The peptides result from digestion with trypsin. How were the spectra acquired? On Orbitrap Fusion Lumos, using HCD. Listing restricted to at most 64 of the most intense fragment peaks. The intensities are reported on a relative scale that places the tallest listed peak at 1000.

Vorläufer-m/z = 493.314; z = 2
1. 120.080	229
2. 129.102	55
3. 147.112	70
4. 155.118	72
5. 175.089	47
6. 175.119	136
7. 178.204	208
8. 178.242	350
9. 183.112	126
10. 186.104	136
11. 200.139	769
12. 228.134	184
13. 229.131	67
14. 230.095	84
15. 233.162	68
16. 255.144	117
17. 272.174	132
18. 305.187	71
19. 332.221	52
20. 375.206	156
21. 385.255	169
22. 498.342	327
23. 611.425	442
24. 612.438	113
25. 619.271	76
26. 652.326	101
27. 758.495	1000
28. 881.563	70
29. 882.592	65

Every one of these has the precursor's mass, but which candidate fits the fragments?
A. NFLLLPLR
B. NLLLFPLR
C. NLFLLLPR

Option C. The number of matched b and y ions is 5 for A, 4 for B and 8 for C.

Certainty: confident, 99%
Assignments: 120.080 is F immonium, 175.119 is y1, 200.139 is a2, 228.134 is b2, 255.144 is y2-NH3, 272.174 is y2, 375.206 is b3, 385.255 is y3, 498.342 is y4, 611.425 is y5, 758.495 is y6